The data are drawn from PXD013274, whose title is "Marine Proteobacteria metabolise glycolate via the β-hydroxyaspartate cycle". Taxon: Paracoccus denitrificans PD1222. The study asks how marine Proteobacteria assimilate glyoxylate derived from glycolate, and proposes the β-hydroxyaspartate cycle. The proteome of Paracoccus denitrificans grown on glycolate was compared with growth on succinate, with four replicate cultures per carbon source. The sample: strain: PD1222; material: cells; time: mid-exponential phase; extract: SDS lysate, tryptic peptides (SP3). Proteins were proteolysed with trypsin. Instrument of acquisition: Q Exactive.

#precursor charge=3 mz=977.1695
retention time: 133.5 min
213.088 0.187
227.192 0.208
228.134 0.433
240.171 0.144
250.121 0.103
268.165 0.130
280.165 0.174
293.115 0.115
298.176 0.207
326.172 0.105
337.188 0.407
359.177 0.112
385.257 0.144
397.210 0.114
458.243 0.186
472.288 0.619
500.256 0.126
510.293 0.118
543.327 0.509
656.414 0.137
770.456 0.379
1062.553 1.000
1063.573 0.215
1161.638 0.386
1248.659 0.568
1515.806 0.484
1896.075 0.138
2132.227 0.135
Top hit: GVAMVYQQFINYPGLSVYENIASPLR
ID confidence: good
Alternatives: none
Elemental formula: C135H205N33O38S | Precursor mass error: +0.8 ppm | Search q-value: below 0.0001 | Protein: Carbohydrate ABC transporter ATP-binding protein, CUT1 family (Pden_4392, A1BAB2) | Protein positions: 74-99 | Residues the ladder does not order: G1-A3, Y6-Y12, P13-L15, Y18-E19, P24-R26
Fragment ions:
385.257 → y3 +PLR
472.288 → y4 +S
543.327 → y5 +A
656.414 → y6 +I
770.456 → y7 +N
1062.553 → y9 +YE
1161.638 → y10 +V
1248.659 → y11 +S
1515.806 → y14 +PGL
228.134 → b3 +GVA
359.177 → b4 +M
458.243 → b5 +V
268.165 → PGL internal
280.165 → SPL-H2O internal
293.115 → YE internal
298.176 → SPL internal